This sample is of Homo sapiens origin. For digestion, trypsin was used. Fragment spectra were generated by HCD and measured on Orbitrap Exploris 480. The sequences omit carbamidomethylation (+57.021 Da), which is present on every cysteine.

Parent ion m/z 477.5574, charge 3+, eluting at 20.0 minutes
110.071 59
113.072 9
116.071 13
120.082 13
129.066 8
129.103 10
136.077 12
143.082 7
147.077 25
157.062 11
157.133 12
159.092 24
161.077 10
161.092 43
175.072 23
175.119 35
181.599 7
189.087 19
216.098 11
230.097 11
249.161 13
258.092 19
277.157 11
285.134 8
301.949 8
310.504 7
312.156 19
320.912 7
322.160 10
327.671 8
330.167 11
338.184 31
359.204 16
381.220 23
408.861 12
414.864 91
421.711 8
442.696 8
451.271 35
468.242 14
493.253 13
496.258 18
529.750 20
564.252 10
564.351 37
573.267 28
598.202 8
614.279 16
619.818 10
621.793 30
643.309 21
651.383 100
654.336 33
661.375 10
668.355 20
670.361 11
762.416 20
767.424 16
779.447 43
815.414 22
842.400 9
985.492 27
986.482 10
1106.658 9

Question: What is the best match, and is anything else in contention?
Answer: TSPCSMISAHSPR (very high)

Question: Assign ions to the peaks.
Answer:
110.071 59 imm. H
113.072 9 ?
116.071 13 ?
120.082 13 ?
129.066 8 ?
129.103 10 ?
136.077 12 ?
143.082 7 ?
147.077 25 ?
157.062 11 ?
157.133 12 ?
159.092 24 ?
161.077 10 ?
161.092 43 a2
175.072 23 ?
175.119 35 y1
181.599 7 ?
189.087 19 b2
216.098 11 ?
230.097 11 ?
249.161 13 ?
258.092 19 ?
277.157 11 ?
285.134 8 ?
301.949 8 ?
310.504 7 ?
312.156 19 ?
320.912 7 ?
322.160 10 ?
327.671 8 y6 2+
330.167 11 ?
338.184 31 ?
359.204 16 y3
381.220 23 ?
408.861 12 ?
414.864 91 y11 3+
421.711 8 ?
442.696 8 ?
451.271 35 ?
468.242 14 ?
493.253 13 y9 2+
496.258 18 y4
529.750 20 ?
564.252 10 y10-H2O 2+
564.351 37 ?
573.267 28 y10 2+
598.202 8 ?
614.279 16 ?
619.818 10 ?
621.793 30 y11 2+
643.309 21 ?
651.383 100 ?
654.336 33 y6
661.375 10 ?
668.355 20 ?
670.361 11 ?
762.416 20 ?
767.424 16 y7
779.447 43 ?
815.414 22 ?
842.400 9 ?
985.492 27 y9
986.482 10 ?
1106.658 9 ?